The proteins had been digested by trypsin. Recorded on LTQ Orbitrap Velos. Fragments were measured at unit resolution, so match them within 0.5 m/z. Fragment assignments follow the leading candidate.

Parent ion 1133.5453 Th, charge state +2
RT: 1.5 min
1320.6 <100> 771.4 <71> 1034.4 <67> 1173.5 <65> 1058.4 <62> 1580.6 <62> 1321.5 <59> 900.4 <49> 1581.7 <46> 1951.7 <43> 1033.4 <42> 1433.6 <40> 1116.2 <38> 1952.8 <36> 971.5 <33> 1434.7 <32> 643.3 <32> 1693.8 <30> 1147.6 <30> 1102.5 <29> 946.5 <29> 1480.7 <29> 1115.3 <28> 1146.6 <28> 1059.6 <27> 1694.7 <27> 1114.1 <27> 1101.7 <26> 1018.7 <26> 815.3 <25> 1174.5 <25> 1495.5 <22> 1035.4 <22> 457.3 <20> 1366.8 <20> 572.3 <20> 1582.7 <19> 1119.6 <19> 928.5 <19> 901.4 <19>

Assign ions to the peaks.
  457.3 y5
  572.3 y6 +D
  643.3 y7 +A
  771.4 y9 +GA
  900.4 y10 +E
  971.5 y11 +A
  1058.4 y12 +S
  1173.5 y13 +D
  1320.6 y14 +F
  1433.6 y15 +I
  1580.6 y16 +M(ox)
  1693.8 y17 +I
  1018.7 y21++
  946.5 b9
  1366.8 b13
  1495.5 b14 +E
  815.3 b8-H2O
  928.5 b9-H2O
  901.4 y10 M+1
  1059.6 y12 M+1
  1174.5 y13 M+1
  1321.5 y14 M+1
  1434.7 y15 M+1
  1581.7 y16 M+1

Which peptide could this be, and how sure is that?
TETGALIM(ox)IFDSAEGAADAAPAK
Confidence: 99%